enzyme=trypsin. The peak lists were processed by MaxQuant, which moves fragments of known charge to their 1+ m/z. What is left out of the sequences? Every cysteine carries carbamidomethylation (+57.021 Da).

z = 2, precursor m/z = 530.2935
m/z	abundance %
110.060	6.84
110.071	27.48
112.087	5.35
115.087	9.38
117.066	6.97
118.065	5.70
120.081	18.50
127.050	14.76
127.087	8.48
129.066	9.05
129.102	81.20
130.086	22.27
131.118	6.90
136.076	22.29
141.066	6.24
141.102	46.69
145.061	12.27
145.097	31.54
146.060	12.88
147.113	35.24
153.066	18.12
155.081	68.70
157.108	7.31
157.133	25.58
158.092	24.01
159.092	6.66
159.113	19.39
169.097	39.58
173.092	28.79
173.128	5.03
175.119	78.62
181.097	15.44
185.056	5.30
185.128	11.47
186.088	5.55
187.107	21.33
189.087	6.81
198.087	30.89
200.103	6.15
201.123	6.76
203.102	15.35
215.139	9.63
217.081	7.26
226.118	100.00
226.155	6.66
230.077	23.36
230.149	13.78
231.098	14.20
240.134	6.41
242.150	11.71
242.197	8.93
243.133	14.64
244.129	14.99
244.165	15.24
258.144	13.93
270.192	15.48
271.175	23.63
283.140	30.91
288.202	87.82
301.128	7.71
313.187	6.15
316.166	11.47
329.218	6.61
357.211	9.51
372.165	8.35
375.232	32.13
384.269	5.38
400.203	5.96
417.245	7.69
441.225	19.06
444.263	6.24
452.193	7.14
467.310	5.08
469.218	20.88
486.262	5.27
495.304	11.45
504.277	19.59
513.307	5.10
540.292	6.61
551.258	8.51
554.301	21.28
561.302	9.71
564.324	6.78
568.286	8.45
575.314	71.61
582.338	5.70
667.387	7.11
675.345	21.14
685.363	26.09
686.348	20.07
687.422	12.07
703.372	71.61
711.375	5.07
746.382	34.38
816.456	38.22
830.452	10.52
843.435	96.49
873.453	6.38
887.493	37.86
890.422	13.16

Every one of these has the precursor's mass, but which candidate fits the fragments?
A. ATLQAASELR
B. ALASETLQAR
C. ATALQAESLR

Option C. Series b and y, matched ions: 7 for A, 2 for B and 11 for C.

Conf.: 99%
Assignments: 175.119: y1, 288.202: y2, 375.232: y3, 504.277: y4, 575.314: y5, 703.372: y6, 816.456: y7, 887.493: y8, 173.092: b2, 244.129: b3, 357.211: b4, 157.108: y1-18, 158.092: y1-17, 270.192: y2-18, 271.175: y2-17, 486.262: y4-18, 686.348: y6-17, 155.081: b2-18, 226.118: b3-18, 145.097: a2, 329.218: a4, 313.187: internal ALQ, 112.087: imm. R-17